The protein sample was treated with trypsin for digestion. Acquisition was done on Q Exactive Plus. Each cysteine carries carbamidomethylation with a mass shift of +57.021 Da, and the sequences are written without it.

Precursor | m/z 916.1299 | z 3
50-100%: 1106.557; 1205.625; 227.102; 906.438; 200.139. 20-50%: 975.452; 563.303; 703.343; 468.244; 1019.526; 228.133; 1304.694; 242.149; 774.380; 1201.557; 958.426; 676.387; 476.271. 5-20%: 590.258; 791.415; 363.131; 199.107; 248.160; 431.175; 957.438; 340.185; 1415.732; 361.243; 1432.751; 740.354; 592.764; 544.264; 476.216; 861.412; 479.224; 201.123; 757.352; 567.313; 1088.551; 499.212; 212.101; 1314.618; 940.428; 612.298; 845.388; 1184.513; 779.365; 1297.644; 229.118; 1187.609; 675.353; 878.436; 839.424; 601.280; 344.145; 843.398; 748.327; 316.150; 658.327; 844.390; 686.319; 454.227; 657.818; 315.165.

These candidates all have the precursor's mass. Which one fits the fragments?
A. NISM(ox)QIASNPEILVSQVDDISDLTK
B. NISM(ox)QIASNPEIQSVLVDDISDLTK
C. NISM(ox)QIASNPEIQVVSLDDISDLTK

Which one? C, NISM(ox)QIASNPEIQVVSLDDISDLTK.

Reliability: firm, 99%
Annotation: y10+ at 1106.557, y11+ at 1205.625, int(PE) at 227.102, y8+ at 906.438, a2+ at 200.139, b9+ at 975.452, y5+ at 563.303, b6+ at 703.343, int(PEIQ) at 468.244, y9+ at 1019.526, b2+ at 228.133, y12+ at 1304.694, int(QI) at 242.149, b7+ at 774.380, b11+ at 1201.557, b9-NH3+ at 958.426, y6+ at 676.387, y4+ at 476.271, b5+ at 590.258, y7+ at 791.415, int(SM(ox)Q) at 363.131, int(PE-CO) at 199.107, y2+ at 248.160, int(SLDD) at 431.175, b9-H2O+ at 957.438, int(PEI) at 340.185, y13-NH3+ at 1415.732, y3+ at 361.243, y13+ at 1432.751, int(ISM(ox)Q) at 476.216, b8+ at 861.412, int(IS) at 201.123, b7-NH3+ at 757.352, int(PEIQV) at 567.313, y10-H2O+ at 1088.551, int(NP) at 212.101, b11-NH3+ at 1184.513, int(LD) at 229.118, y11-H2O+ at 1187.609, a6+ at 675.353, int(LDD) at 344.145, b8-H2O+ at 843.398, int(SLD) at 316.150, b8-NH3+ at 844.390, b6-NH3+ at 686.319, int(NPEI) at 454.227, b3+ at 315.165